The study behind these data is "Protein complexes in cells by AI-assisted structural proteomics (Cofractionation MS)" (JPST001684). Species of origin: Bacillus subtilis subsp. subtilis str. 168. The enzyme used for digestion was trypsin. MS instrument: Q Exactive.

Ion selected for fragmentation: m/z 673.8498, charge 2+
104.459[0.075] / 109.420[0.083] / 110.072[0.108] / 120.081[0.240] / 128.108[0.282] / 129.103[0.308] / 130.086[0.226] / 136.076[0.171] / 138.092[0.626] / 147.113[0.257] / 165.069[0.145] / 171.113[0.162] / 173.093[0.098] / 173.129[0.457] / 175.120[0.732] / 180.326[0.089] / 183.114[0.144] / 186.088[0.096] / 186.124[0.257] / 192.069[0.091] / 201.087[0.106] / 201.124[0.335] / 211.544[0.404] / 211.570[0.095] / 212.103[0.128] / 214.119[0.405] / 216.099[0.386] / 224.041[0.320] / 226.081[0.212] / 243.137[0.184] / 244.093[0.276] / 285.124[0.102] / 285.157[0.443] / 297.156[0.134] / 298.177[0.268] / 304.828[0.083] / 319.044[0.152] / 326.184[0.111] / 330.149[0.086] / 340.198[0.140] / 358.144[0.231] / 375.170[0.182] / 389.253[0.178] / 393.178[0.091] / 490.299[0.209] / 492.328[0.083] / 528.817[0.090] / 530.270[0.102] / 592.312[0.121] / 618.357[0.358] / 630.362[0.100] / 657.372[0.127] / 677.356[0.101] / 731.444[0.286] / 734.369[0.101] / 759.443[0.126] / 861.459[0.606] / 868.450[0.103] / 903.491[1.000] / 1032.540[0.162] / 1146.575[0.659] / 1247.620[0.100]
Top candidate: VTNEGDIQTTLR (very strong)
Molecular formula: C55H95N17O22
Calculated mass: 1345.6838 Da
Bond coverage: 9 of 11
From protein: NAD-dependent malic enzyme 3 (malS, O34389)
Position in protein: 6-17
Organism: Bacillus subtilis
Observed mass: 1345.685 Da
Explained peaks:
104.459[0.075] = ? / 109.420[0.083] = ? / 110.072[0.108] = ? / 120.081[0.240] = ? / 128.108[0.282] = ? / 129.103[0.308] = ? / 130.086[0.226] = ? / 136.076[0.171] = ? / 138.092[0.626] = ? / 147.113[0.257] = ? / 165.069[0.145] = ? / 171.113[0.162] = ? / 173.093[0.098] = ? / 173.129[0.457] = a2 / 175.120[0.732] = y1 / 180.326[0.089] = ? / 183.114[0.144] = b2-H2O / 186.088[0.096] = ? / 186.124[0.257] = ? / 192.069[0.091] = ? / 201.087[0.106] = ? / 201.124[0.335] = b2 / 211.544[0.404] = ? / 211.570[0.095] = ? / 212.103[0.128] = ? / 214.119[0.405] = ? / 216.099[0.386] = ? / 224.041[0.320] = ? / 226.081[0.212] = ? / 243.137[0.184] = ? / 244.093[0.276] = ? / 285.124[0.102] = ? / 285.157[0.443] = ? / 297.156[0.134] = b3-H2O / 298.177[0.268] = ? / 304.828[0.083] = ? / 319.044[0.152] = ? / 326.184[0.111] = ? / 330.149[0.086] = ? / 340.198[0.140] = ? / 358.144[0.231] = ? / 375.170[0.182] = ? / 389.253[0.178] = y3 / 393.178[0.091] = ? / 490.299[0.209] = y4 / 492.328[0.083] = ? / 528.817[0.090] = ? / 530.270[0.102] = ? / 592.312[0.121] = ? / 618.357[0.358] = y5 / 630.362[0.100] = ? / 657.372[0.127] = ? / 677.356[0.101] = ? / 731.444[0.286] = y6 / 734.369[0.101] = ? / 759.443[0.126] = ? / 861.459[0.606] = ? / 868.450[0.103] = ? / 903.491[1.000] = y8 / 1032.540[0.162] = y9 / 1146.575[0.659] = y10 / 1247.620[0.100] = y11